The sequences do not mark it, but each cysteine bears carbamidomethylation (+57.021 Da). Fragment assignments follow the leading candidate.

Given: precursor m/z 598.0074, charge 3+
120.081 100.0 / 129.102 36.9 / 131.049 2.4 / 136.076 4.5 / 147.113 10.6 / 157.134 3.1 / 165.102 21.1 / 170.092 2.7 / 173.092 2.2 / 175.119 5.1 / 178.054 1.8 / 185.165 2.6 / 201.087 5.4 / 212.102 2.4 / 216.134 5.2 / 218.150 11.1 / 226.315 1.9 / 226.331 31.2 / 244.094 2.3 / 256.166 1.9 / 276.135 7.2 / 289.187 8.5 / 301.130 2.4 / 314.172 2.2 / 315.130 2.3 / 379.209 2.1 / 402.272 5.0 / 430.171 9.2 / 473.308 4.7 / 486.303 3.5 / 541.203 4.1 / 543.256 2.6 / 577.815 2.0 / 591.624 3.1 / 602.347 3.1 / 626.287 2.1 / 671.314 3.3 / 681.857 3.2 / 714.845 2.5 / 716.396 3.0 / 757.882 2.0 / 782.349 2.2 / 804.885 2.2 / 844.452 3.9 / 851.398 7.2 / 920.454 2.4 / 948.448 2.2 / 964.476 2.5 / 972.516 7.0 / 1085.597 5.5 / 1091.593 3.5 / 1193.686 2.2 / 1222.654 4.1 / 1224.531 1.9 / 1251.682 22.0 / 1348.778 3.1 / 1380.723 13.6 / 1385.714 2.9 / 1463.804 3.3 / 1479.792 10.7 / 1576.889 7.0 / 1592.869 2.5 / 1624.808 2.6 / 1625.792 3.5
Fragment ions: 147.113 [y1+ +K] | 486.303 [y4+ +PNK] | 1348.778 [y11+] | 1463.804 [y12+ +D] | 1576.889 [y13+ +L] | 216.134 [b2+ +SK] | 129.102 [y1-H2O+] | 120.081 [Imm-F] | 136.076 [Imm-Y]
Possible identities:
* SKLDFLRPYSVPNKK: good, 90%
Modifications: none; Formula: C83H134N22O22; Calculated monoisotopic mass: 1791.0043 Da; Precursor error: -2.2 ppm; Bond coverage: 5 of 14; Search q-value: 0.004; Taxon: Rattus norvegicus; Neutral mass: 1791.000 Da; Stretches of unproven order: S1-K2, F5-V11, P12-K14
Probable second peptide in the scan: FQEYHIQQNEALAAK, charge 3, m/z 597.30; its peaks: 218.150 [y2+] | 276.135 [b2+] | 289.187 [y3+] | 402.272 [y4+] | 473.308 [y5+] | 716.396 [y7+] | 844.452 [y8+] | 972.516 [y9+] | 1085.597 [y10+] | 1222.654 [y11+] | 1385.714 [y12+]

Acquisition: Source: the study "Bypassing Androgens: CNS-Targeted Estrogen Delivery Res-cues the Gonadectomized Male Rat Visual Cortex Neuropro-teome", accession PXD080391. The sample derives from Rattus norvegicus. Digestion: trypsin. The instrument was Orbitrap Exploris 480.